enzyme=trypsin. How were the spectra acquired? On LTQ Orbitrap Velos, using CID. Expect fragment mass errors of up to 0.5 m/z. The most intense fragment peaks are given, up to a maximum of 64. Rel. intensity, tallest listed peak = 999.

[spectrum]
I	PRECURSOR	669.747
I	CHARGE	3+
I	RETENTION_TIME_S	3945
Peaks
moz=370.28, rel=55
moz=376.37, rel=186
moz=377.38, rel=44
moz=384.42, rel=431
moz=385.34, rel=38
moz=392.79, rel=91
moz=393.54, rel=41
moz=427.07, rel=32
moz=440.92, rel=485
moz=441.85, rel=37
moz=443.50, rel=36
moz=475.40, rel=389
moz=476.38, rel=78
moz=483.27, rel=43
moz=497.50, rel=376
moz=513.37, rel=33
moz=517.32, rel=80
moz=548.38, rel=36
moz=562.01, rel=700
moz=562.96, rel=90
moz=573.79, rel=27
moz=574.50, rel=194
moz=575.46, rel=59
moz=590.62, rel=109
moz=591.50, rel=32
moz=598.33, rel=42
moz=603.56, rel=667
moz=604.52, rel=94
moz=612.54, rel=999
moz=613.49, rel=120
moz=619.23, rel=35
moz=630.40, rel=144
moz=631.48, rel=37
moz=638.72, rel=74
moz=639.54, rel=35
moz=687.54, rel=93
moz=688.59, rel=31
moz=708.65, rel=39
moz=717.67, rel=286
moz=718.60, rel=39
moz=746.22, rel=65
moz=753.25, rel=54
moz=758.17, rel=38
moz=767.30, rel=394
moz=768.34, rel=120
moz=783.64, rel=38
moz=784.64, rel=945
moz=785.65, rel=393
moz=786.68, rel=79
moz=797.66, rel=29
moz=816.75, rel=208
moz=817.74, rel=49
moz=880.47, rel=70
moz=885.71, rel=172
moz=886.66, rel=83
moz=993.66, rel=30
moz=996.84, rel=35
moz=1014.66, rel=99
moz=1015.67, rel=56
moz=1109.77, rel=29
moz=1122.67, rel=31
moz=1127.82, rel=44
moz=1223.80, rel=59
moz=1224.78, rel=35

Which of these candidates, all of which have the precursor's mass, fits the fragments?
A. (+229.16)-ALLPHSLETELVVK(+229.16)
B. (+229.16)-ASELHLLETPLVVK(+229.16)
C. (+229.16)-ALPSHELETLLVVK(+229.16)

Answer: B

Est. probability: 99%
Ions assigned: 370.28: b2-H2O | 376.37: y1 | 377.38: y1 13C | 384.42: b5++ | 392.79: y5++ | 440.92: b6++ | 443.50: y6++ | 475.40: y2 | 476.38: y2 13C | 497.50: b7++ | 517.32: b3 | 562.01: b8++ | 574.50: y3 | 575.46: y3 13C | 603.56: b9-H2O++ | 612.54: b9++ | 630.40: b4 | 631.48: b4 13C | 687.54: y4 | 688.59: y4 13C | 717.67: b11++ | 746.22: y11++ | 767.30: b12++ | 784.64: y5 | 785.65: y5 13C | 816.75: b13++ | 880.47: b6 | 885.71: y6 | 886.66: y6 13C | 993.66: b7 | 1014.66: y7 | 1015.67: y7 13C | 1109.77: y8-H2O | 1122.67: b8 | 1127.82: y8